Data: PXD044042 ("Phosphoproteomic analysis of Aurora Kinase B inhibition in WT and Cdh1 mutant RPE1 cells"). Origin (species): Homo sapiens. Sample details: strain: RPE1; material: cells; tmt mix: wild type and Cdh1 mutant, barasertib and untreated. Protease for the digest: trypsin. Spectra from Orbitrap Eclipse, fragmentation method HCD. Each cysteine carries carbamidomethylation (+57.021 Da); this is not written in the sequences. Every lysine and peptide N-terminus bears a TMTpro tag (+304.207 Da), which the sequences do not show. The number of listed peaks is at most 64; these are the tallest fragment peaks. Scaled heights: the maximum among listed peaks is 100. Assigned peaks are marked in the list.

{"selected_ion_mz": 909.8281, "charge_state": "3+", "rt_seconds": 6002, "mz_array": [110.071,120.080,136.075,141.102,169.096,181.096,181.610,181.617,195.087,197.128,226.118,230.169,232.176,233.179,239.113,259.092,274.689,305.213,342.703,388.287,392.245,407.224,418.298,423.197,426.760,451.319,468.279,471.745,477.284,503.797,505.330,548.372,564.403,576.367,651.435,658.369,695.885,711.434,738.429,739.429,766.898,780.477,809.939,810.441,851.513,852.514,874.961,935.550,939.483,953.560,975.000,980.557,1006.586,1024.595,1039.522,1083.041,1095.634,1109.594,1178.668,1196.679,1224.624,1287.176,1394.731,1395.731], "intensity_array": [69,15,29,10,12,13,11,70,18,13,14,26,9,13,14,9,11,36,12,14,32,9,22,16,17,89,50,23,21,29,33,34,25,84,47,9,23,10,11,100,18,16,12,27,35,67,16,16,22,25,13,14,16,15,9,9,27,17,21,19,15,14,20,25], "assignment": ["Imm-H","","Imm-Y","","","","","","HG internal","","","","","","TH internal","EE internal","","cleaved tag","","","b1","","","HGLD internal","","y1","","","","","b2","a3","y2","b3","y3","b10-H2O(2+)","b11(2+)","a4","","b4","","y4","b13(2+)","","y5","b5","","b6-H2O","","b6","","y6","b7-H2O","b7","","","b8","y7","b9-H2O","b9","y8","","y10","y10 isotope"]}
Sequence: SLAYLTAATHGLDEEAESLK - firm
Mods: only the fixed ones | Bond coverage: 19 of 19 | Protein match: Coatomer subunit alpha (COPA, P53621) | Protein positions: 756-775 | Neutral mass: 2726.462 Da